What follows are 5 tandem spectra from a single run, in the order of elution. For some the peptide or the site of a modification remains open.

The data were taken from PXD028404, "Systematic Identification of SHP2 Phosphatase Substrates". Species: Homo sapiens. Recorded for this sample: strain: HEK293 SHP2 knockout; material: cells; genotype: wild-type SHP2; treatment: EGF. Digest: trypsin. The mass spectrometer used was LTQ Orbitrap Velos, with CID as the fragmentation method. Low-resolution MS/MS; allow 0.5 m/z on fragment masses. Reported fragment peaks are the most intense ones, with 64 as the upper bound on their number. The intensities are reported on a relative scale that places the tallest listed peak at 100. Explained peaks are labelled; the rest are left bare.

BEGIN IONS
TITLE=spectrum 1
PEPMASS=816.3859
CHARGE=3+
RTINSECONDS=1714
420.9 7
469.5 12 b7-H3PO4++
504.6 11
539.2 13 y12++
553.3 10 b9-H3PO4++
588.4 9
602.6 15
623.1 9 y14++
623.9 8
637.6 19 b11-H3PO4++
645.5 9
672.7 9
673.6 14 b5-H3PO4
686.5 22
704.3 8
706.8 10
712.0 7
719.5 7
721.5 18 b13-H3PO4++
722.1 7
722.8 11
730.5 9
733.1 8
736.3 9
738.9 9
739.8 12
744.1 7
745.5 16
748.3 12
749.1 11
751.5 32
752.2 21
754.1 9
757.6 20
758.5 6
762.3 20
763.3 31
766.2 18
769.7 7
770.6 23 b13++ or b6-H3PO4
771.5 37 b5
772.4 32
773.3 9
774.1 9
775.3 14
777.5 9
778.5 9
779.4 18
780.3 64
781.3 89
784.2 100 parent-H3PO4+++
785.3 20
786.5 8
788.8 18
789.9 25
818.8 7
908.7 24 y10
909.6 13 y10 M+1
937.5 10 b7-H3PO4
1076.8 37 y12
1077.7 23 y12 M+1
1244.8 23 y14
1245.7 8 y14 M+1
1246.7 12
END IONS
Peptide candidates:
1) YRQRS(ph)PS(ph)PAPAPAPAAAAGPPTR	probable, 85%
2) none of these	unlikely, 15%

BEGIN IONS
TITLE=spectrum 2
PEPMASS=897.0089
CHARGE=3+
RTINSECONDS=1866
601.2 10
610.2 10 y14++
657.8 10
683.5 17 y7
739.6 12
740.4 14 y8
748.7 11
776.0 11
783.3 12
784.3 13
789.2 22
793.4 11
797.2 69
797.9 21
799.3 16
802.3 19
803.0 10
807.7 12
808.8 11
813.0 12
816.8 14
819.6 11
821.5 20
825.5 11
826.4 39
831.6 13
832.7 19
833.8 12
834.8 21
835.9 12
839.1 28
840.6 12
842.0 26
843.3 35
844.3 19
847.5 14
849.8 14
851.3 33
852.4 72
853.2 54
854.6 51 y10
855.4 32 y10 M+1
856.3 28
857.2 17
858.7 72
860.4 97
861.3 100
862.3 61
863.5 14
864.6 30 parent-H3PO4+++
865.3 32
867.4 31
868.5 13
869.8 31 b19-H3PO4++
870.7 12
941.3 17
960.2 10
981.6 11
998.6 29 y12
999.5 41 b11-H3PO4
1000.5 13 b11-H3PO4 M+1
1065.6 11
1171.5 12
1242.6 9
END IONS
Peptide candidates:
1) GGS(ph)FGGRSSGS(ph)PYGGGYGSGGGSGGYGSR	unlikely, 25%
2) GGS(ph)FGGRS(ph)SGSPYGGGYGSGGGSGGYGSR	unlikely, 10%
3) GGS(ph)FGGRSS(ph)GSPYGGGYGSGGGSGGYGSR	unlikely, 10%
4) GGSFGGRSSGS(ph)PY(ph)GGGYGSGGGSGGYGSR	unlikely, 5%
5) none of these	possible, 50%

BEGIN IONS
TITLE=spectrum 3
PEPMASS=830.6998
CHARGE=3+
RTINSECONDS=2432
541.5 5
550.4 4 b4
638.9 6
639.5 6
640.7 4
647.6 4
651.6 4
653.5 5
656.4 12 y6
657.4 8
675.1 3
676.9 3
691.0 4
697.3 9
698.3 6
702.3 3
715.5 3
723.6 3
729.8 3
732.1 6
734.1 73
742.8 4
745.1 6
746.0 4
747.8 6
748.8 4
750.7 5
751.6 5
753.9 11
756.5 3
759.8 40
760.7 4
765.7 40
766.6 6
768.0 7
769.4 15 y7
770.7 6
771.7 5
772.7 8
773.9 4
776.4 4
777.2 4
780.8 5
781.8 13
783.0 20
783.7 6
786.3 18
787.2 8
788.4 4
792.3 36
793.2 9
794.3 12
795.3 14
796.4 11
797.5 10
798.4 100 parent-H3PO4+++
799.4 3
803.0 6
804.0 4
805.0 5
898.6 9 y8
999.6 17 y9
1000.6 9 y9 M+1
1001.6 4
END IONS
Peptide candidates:
1) LLRS(ph)QSES(ph)SDEVTELDLSHGK	unlikely, 25%
2) LLRSQS(ph)ES(ph)SDEVTELDLSHGK	unlikely, 20%
3) LLRS(ph)QSESS(ph)DEVTELDLSHGK	unlikely, 20%
4) LLRSQS(ph)ESS(ph)DEVTELDLSHGK	unlikely, 15%
5) none of these	unlikely, 20%

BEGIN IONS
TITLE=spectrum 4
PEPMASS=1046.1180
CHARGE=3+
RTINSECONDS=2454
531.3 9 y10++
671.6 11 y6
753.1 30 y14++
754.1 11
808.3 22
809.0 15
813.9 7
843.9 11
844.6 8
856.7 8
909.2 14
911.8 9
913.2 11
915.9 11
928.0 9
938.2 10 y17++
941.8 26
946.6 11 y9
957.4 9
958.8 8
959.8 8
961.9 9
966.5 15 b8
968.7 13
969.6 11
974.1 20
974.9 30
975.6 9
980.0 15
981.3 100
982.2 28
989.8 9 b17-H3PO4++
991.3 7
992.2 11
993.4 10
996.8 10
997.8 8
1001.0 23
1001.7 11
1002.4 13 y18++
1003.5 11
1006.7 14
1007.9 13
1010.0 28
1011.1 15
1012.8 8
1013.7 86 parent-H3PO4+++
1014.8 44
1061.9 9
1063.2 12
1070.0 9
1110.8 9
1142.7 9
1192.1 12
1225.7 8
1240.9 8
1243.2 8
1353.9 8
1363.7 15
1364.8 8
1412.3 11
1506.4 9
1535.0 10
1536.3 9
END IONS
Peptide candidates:
1) S(ph)EPVKEESS(ph)ELEQPFAQDTSSVGPDRK	possible, 45%
2) S(ph)EPVKEES(ph)SELEQPFAQDTSSVGPDRK	unlikely, 30%
3) SEPVKEES(ph)S(ph)ELEQPFAQDTSSVGPDRK	unlikely, 10%
4) none of these	unlikely, 15%

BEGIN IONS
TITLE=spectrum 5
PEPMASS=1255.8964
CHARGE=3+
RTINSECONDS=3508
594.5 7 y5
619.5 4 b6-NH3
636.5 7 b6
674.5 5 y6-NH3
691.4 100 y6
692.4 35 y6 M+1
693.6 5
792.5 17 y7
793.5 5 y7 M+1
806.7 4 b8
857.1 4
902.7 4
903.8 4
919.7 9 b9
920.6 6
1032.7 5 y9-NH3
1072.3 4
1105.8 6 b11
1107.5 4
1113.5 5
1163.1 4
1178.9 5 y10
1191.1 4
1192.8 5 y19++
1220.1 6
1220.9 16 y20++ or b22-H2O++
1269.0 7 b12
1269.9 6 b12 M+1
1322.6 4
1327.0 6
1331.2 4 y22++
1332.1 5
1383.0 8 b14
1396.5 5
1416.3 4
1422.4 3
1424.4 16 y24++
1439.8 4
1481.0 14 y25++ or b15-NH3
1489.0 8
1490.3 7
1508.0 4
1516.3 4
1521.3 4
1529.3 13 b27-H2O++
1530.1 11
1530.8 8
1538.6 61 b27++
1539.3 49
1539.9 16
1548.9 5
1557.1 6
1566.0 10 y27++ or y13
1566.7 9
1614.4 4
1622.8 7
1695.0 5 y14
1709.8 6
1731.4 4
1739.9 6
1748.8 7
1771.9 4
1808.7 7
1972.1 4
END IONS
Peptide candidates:
1) VVNPLIGLLGEYGGDS(ph)DYEEEEEEEQTPPPQPR	possible, 50%
2) VVNPLIGLLGEYGGDSDY(ph)EEEEEEEQTPPPQPR	possible, 50%